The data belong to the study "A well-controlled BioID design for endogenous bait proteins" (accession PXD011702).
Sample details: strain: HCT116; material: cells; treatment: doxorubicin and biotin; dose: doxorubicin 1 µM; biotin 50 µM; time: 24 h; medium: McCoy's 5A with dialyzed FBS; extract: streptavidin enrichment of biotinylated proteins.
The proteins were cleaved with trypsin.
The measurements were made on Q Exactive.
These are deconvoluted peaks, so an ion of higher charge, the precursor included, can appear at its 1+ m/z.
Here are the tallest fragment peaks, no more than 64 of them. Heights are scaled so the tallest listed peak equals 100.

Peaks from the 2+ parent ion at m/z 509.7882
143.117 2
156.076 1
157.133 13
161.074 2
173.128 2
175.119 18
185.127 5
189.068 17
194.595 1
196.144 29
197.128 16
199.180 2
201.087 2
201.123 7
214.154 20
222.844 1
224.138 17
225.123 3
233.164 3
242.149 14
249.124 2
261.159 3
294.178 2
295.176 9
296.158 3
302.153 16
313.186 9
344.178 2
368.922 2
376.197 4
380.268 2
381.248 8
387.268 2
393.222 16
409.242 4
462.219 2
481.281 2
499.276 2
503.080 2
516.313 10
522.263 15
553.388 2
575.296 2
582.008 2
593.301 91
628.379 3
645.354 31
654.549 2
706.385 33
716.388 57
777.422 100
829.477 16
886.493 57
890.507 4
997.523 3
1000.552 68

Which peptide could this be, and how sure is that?
  QLAIAEFAR - 0.99

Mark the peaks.
* 157.13 = LA-CO internal
* 175.12 = y1
* 185.13 = LA internal
* 201.09 = AE internal
* 214.15 = a2
* 224.14 = b2-H2O
* 225.12 = b2-NH3
* 242.15 = b2
* 295.18 = b3-H2O
* 296.16 = b3-NH3
* 313.19 = b3
* 376.20 = y3-NH3
* 393.22 = y3
* 409.24 = b4-NH3
* 522.26 = y4
* 575.30 = y5-H2O
* 593.30 = y5
* 706.39 = y6
* 777.42 = y7
* 890.51 = y8